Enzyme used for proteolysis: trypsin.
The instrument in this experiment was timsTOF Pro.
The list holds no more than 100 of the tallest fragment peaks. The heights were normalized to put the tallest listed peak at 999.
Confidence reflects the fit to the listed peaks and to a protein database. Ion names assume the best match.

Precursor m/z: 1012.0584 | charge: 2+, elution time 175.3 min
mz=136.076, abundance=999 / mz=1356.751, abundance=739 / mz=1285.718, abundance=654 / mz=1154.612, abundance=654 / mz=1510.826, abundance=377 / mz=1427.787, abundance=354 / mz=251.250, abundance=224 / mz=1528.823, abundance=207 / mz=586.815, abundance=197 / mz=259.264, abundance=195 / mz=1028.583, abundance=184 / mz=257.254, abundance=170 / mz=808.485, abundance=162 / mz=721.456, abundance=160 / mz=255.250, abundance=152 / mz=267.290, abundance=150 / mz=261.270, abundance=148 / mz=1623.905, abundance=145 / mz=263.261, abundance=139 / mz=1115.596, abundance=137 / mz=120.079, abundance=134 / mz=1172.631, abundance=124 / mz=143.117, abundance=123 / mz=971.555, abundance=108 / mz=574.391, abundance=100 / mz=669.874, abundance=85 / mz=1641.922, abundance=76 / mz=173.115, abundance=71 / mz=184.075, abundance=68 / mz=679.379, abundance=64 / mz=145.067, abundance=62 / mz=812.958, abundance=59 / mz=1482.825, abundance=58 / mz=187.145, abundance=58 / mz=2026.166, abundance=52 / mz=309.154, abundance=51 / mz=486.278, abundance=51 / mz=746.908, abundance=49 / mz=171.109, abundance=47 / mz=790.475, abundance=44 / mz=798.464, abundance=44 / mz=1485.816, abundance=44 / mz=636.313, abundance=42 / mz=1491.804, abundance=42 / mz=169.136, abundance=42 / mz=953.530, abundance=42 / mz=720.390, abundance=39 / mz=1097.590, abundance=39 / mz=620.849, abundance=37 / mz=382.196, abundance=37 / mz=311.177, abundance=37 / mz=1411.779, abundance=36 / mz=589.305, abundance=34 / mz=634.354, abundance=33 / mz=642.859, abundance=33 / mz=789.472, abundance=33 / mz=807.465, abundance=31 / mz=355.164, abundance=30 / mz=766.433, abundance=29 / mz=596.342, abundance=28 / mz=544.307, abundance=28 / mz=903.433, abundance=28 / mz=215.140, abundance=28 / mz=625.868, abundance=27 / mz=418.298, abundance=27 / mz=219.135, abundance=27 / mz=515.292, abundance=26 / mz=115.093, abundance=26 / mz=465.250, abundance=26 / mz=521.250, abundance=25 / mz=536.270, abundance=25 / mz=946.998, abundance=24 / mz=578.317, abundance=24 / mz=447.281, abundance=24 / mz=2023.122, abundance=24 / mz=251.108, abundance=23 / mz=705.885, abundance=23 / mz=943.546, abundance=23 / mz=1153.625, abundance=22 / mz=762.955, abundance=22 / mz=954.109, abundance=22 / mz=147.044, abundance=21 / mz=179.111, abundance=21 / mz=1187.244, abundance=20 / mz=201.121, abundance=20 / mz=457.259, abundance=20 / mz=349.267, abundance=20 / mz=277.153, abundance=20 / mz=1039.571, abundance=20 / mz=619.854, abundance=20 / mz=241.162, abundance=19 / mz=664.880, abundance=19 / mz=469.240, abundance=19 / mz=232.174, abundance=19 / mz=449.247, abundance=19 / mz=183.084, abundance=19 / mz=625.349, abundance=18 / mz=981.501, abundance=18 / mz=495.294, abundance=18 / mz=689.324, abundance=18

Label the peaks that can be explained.
219.135 -> y2, 382.196 -> y3, 418.298 -> b1, 574.391 -> b3, 721.456 -> b4, 808.485 -> b5, 971.555 -> b6, 1028.583 -> b7, 1115.596 -> b8, 1172.631 -> b9, 1285.718 -> b10, 1356.751 -> b11, 1427.787 -> b12, 1528.823 -> b13, 1641.922 -> b14, 201.121 -> y2-H2O, 578.317 -> y5-H2O, 720.390 -> y7-H2O, 790.475 -> b5-H2O, 953.530 -> b6-H2O, 1097.590 -> b8-H2O, 1154.612 -> b9-H2O, 1510.826 -> b13-H2O, 1623.905 -> b14-H2O, 2023.122 -> p, 187.145 -> int. TL-CO, 215.140 -> int. TL, 277.153 -> int. LY, 120.079 -> F immonium, 136.076 -> Y immonium

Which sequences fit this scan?
[+304.2071]-IGVFSYGSGLAATLYSL, firm

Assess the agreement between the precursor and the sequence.
The computed m/z is 1012.0572; the error is therefore +1.2 ppm.